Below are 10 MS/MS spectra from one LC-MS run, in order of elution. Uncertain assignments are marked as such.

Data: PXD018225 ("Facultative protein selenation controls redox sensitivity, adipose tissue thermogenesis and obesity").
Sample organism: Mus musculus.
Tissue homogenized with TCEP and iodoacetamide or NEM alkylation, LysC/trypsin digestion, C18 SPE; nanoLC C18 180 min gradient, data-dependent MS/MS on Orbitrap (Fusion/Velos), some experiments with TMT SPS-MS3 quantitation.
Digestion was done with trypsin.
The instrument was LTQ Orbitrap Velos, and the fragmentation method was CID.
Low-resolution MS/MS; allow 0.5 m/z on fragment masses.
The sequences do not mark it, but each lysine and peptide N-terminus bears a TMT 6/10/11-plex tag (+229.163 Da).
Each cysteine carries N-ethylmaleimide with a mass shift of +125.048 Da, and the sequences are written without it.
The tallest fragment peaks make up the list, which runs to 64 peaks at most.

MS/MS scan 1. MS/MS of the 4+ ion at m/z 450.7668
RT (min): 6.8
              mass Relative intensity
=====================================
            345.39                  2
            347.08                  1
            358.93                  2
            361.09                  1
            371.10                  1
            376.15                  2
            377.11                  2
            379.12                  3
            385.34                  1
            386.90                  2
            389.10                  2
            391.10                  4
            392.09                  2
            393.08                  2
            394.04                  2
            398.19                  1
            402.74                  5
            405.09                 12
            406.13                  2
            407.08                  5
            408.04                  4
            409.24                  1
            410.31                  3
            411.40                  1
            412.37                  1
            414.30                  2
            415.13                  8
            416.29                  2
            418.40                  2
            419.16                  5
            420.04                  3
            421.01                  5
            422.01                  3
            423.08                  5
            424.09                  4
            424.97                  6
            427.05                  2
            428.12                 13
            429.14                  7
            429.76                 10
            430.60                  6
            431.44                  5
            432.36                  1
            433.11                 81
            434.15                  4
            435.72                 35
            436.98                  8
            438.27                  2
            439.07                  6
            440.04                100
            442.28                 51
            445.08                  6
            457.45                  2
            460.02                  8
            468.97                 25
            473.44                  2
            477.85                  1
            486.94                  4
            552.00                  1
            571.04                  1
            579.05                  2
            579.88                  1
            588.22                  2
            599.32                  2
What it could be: no confident match

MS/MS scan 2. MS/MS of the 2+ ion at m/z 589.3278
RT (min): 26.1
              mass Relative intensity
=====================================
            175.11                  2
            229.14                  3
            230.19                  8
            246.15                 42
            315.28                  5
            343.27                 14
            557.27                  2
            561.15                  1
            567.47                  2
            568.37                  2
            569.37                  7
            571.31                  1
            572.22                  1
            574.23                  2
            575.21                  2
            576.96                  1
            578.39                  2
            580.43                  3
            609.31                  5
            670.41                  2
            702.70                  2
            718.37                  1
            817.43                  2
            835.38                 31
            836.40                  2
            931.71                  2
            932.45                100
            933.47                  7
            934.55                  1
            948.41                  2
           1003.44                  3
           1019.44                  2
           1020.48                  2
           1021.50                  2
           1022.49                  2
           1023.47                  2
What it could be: unidentified

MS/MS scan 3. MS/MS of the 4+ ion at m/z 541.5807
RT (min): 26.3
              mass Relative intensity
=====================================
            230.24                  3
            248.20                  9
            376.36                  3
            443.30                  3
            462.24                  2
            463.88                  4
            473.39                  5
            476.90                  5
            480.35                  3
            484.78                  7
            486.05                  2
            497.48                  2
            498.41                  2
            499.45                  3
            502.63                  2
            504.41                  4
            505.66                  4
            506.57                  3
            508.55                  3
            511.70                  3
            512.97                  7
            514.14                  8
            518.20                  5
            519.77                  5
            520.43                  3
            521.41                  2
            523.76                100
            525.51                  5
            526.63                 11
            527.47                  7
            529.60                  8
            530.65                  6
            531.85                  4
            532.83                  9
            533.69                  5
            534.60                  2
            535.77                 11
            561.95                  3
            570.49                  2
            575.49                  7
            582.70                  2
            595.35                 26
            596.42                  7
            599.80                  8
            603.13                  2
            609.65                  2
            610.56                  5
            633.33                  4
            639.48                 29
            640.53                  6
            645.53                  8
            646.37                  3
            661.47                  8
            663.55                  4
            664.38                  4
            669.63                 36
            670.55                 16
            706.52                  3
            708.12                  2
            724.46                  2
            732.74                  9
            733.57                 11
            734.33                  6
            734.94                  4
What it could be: no confident match

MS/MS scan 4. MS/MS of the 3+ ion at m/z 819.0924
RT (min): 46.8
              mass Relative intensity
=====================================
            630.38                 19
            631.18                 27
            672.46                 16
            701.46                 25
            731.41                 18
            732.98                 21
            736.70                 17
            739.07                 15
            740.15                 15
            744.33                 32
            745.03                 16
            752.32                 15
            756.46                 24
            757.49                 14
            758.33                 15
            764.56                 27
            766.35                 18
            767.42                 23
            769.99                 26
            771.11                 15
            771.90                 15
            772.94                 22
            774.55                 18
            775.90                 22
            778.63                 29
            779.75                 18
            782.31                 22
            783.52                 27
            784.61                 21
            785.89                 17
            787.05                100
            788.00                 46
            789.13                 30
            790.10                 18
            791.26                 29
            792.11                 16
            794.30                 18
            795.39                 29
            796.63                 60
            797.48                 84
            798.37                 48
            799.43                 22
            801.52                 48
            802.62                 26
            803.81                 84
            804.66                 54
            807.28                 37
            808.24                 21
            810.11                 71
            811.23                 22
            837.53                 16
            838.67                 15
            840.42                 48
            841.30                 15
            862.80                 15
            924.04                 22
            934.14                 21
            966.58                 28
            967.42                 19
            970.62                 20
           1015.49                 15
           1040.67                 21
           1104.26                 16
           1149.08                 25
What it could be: no peptide assigned

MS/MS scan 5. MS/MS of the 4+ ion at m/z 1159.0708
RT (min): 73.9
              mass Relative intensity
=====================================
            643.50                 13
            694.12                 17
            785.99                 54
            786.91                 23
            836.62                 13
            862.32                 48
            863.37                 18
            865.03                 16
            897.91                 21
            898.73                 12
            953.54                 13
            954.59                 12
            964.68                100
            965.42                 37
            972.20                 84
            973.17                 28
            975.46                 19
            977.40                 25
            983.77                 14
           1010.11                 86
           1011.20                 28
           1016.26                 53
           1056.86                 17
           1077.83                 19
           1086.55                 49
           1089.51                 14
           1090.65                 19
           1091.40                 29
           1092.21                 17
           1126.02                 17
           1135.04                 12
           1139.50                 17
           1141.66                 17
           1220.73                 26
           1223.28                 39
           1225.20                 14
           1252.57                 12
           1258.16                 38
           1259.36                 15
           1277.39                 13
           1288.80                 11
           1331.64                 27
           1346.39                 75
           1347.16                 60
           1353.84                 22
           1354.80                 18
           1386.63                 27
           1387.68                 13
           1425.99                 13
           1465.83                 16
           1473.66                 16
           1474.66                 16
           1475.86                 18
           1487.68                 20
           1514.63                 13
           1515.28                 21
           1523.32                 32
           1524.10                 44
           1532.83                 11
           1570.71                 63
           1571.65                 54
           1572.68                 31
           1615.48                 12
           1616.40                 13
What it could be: unidentified

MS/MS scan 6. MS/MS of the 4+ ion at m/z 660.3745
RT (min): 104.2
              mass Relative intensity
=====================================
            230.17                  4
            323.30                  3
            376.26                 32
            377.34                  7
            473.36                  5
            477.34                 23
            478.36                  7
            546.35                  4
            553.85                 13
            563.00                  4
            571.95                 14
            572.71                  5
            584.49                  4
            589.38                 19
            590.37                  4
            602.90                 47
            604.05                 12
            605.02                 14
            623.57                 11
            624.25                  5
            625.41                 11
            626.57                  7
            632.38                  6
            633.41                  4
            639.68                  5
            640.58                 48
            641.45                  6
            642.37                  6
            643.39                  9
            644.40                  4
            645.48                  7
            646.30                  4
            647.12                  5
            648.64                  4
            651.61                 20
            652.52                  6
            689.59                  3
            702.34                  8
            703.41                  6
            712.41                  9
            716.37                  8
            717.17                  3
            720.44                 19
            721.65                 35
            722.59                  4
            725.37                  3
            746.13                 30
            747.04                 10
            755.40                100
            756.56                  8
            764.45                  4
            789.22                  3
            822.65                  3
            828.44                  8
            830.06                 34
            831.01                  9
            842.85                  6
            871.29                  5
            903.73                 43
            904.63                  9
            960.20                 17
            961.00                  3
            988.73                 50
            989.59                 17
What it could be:
- KEFSAQCIPAFLGWTK | 0.95
Explained peaks: 988.73 b13^2 | 903.73 b11^2 | 830.06 b10^2 | 376.26 y1 | 746.13 b8^2 | 477.34 y2 | 720.44 y4 | 960.20 b12^2 | 702.34 y4-H2O | 716.37 b2 | 478.36 y2+i | 645.48 y3-H2O | 377.34 y1+i

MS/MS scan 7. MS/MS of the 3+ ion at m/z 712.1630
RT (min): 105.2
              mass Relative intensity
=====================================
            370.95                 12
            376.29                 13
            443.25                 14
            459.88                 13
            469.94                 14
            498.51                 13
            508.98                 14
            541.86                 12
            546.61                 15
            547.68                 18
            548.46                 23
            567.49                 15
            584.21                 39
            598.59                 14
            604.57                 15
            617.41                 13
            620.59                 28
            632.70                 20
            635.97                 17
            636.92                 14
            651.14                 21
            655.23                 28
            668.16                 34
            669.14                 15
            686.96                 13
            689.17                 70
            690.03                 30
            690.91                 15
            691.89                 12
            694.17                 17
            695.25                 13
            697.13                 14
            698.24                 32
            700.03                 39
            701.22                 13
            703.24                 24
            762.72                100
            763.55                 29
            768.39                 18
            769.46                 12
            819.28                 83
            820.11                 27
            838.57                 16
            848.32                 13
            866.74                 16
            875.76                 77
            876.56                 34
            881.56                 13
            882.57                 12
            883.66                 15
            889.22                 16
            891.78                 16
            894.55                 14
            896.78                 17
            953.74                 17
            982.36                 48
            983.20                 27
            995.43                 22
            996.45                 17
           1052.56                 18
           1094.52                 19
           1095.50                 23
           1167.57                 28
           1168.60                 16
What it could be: none found

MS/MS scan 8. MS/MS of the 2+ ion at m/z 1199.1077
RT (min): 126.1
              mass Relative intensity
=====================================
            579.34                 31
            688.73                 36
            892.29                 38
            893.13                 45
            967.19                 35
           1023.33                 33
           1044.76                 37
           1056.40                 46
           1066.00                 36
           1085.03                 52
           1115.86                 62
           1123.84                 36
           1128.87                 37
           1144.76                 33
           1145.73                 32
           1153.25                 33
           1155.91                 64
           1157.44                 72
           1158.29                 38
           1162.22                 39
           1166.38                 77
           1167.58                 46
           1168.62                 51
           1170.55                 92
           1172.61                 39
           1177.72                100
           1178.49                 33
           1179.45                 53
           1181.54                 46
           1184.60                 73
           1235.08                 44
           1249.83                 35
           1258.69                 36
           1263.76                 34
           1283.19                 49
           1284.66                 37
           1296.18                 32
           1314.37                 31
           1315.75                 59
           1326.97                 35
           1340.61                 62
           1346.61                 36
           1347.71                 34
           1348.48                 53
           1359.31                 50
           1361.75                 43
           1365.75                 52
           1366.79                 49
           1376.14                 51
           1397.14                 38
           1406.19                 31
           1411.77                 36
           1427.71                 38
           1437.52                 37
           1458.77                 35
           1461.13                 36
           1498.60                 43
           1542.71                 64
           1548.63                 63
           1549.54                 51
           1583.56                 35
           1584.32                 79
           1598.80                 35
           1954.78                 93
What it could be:
- FSDIYALCVAYPEPLGER | 0.30
- QRLGDEEIGM(+15.99)RHFAAHER | 0.10
- other | 0.60
Explained peaks (top candidate): 1542.71 y13 | 579.34 b3

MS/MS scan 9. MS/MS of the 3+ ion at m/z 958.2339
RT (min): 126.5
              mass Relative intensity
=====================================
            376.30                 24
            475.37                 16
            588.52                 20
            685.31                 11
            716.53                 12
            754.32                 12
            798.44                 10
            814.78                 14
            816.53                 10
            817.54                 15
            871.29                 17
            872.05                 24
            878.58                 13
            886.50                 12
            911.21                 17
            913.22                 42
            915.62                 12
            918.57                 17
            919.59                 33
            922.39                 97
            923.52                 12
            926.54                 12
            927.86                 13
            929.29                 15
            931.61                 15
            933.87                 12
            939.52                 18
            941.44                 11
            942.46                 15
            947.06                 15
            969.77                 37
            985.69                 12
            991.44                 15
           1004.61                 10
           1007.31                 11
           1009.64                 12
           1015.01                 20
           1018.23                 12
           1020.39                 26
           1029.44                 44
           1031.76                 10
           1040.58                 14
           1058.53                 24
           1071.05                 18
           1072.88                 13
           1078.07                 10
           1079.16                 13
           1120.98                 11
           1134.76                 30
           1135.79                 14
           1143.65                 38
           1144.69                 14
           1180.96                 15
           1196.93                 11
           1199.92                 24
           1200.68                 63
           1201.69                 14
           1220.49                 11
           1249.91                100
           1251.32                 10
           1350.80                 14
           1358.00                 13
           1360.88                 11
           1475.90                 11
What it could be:
- LQELNRVESESLLTLTTQLVK | 0.95
Explained peaks: 1199.92 b19^2 | 376.30 y1 | 588.52 y3 | 871.29 b13^2 | 918.57 y6 | 475.37 y2 | 817.54 y5 | 814.78 b12^2 | 1079.16 b17^2 | 716.53 y4 | 1031.76 y7

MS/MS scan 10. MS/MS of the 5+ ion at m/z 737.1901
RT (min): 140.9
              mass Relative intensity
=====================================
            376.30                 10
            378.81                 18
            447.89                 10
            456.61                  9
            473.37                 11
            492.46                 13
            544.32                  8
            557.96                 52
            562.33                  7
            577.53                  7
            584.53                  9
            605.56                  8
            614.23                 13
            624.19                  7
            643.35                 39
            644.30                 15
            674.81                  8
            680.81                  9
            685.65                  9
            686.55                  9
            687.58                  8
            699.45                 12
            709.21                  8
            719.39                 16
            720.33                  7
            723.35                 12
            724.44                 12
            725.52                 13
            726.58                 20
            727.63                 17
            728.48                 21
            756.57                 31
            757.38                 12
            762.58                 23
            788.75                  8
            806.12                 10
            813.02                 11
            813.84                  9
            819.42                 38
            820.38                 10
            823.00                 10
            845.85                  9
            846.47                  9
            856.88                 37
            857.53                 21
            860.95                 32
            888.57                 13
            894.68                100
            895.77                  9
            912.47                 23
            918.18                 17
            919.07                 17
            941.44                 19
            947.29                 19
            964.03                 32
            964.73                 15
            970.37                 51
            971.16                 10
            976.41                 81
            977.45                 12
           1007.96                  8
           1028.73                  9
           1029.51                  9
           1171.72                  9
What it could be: unidentified